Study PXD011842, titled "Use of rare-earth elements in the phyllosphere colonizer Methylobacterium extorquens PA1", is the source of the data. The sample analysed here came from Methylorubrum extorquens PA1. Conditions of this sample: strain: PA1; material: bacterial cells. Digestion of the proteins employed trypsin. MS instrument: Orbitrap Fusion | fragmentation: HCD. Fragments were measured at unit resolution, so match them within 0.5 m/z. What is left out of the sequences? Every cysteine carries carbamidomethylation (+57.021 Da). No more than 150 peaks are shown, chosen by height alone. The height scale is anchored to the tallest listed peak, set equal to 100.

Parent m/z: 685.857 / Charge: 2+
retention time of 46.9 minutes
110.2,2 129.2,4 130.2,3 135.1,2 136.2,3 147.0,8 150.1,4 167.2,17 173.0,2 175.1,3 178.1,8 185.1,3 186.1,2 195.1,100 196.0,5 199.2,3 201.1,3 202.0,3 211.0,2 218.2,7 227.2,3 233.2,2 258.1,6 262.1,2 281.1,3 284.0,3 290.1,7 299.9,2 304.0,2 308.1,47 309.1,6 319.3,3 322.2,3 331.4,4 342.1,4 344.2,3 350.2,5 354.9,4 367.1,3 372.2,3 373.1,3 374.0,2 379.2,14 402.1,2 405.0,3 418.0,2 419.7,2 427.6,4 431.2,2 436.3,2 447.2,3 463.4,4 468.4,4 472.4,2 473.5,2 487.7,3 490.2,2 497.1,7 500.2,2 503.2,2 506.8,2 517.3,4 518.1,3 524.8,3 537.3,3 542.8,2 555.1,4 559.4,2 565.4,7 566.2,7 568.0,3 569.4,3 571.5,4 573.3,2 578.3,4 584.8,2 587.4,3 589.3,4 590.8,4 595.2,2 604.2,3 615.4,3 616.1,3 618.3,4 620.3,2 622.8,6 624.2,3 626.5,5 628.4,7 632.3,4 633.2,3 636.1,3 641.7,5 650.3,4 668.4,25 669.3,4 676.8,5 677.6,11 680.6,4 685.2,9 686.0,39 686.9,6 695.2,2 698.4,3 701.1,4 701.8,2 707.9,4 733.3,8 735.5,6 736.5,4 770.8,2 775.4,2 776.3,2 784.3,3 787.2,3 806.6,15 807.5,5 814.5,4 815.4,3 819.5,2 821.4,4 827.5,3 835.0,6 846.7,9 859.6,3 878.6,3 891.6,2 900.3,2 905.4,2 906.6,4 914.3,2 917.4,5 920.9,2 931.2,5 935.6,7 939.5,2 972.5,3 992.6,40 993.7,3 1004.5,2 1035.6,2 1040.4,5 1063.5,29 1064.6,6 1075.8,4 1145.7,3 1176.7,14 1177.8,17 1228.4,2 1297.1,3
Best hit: GHLAGEAAFADLAK - secure, 99%
Explained intensity: 41%
Protein: Tungsten-containing formylmethanofuran dehydrogenase, subunit B (Mext_1827, A0ABF7PFG9)
Protein positions: 159-172
Observed mass: 1369.699 Da
Order not fixed by the main ion series: G1-H2, A8-F9, A10-L12
Peak assignments:
ion	m/z
H immonium	110.2
y1	147.0
a2	167.2
b2-NH3	178.1
b2	195.1
y2	218.2
b3-H2O	290.1
b3	308.1
b4	379.2
b5	436.3
y5	517.3
b6	565.4
y7	735.5
y7 13C	736.5
y8	806.6
y8 13C	807.5
y9	935.6
y10	992.6
y10 13C	993.7
y11	1063.5
y11 13C	1064.6
y12	1176.7